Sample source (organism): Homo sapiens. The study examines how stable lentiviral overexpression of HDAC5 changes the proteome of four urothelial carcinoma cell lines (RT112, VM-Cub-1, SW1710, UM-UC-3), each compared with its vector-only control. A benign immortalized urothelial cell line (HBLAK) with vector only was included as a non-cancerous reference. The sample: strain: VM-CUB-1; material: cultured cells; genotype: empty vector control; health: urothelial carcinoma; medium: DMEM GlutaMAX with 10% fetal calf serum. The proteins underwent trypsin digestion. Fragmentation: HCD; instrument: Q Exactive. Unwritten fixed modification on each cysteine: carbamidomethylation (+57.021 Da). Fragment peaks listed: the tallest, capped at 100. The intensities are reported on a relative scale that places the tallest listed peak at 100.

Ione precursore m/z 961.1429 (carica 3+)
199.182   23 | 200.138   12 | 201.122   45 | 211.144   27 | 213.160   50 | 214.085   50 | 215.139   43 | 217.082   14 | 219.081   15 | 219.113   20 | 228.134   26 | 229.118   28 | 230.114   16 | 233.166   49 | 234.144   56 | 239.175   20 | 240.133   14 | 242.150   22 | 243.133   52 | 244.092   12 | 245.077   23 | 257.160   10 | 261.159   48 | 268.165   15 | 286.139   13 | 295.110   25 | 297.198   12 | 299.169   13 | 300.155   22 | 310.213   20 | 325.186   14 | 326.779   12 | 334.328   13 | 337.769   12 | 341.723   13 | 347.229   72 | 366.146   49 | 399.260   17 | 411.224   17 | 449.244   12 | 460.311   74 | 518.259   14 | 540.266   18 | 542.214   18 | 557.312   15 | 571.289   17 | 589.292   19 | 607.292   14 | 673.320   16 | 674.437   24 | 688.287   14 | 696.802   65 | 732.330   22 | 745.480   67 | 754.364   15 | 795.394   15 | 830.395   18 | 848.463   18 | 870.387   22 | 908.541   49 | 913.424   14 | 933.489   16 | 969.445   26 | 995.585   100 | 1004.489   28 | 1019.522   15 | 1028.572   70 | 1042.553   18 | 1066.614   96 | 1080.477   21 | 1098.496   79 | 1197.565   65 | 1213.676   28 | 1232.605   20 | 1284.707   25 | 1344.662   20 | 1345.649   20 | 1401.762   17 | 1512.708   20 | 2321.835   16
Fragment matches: 229.118 -> a2 | 234.144 -> y2 | 347.229 -> y3 | 366.146 -> int. FM[+15.9949]A | 399.260 -> int. ATII | 460.311 -> y4 | 674.437 -> y6 | 745.480 -> y7 | 908.541 -> y8 | 995.585 -> y9 | 1066.614 -> y10 | 1197.565 -> y21-NH3++ | 1213.676 -> y11 | 1284.707 -> y12
Best match: [+42.0106]-VDLTQVM[+15.9949]DDEVFM[+15.9949]AFASYATIILSK, probability 90%
PTMs: acetylation on the N-terminus, oxidation on M7 and oxidation on M13
Formula: C129H201N27O43S2
Monoisotopic mass: 2880.3813 Da
Protein's organism: Homo sapiens
Precursor neutral mass: 2880.407 Da
Order taken from the database: V1-M13, T20-I21, S24-K25